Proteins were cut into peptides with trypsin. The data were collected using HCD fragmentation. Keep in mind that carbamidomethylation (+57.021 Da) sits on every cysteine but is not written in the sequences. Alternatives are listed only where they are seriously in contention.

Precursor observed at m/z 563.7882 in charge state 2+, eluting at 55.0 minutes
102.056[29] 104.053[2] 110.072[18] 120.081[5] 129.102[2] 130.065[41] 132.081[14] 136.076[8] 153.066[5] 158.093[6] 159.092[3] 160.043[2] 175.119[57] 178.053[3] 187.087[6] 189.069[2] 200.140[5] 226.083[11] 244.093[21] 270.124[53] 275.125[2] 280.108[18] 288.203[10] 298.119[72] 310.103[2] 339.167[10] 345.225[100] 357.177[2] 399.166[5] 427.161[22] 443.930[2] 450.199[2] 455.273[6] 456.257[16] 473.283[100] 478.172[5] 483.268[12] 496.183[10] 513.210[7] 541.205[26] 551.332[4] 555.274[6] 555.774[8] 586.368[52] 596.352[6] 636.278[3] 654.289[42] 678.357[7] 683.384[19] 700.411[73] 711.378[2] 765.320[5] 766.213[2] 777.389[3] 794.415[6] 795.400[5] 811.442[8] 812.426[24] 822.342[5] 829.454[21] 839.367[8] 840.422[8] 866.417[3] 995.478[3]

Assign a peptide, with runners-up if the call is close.
[Gln->pyro-Glu]-QWENLQGIR, 0.99

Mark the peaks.
y1 175.119; y2 288.203; y3 345.225; y4 473.283; y5 586.368; y6 700.411; y7 829.454; b2 298.119; b3 427.161; b4 541.205; b5 654.289; b7 839.367; y1-NH3 158.093; y4-H2O 455.273; y4-NH3 456.257; y6-NH3 683.384; y7-H2O 811.442; y7-NH3 812.426; b2-H2O 280.108; b5-H2O 636.278; b6-NH3 765.320; b7-NH3 822.342; a2 270.124; a3 399.166; a4 513.210; precursor-NH3 2+ 555.274; internal EN-H2O 226.083; internal EN 244.093; internal ENL-H2O 339.167; internal ENL 357.177; imm(E) 102.056; imm(W) 159.092; precursor-NH3 2+ isotope 555.774